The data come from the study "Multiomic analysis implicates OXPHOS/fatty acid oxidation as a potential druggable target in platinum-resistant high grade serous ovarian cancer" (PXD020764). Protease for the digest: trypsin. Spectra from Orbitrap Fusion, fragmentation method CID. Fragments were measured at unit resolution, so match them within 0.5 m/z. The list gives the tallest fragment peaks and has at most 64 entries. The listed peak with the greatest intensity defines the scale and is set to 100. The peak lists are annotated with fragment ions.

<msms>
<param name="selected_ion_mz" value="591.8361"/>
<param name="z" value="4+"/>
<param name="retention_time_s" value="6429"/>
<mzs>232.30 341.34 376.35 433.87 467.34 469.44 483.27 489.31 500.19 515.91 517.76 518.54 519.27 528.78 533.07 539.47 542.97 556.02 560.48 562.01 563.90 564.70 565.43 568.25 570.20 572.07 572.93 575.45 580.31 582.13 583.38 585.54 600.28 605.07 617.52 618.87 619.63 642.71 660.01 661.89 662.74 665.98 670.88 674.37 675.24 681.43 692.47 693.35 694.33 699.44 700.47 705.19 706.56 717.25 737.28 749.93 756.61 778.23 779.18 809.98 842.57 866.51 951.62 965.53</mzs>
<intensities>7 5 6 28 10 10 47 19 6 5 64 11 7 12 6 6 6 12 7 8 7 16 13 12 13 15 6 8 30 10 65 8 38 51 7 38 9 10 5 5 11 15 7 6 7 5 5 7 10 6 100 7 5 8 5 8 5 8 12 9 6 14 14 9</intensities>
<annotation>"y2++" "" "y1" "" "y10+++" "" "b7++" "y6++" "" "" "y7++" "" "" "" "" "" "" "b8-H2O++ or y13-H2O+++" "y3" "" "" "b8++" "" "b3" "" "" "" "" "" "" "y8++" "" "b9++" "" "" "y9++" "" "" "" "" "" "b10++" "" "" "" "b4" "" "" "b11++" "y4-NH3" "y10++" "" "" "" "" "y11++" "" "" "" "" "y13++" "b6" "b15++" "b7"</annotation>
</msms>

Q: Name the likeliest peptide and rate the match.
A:
1. (+229.16)-PQLLQGVYAMGFNRPSK(+229.16), probability 0.99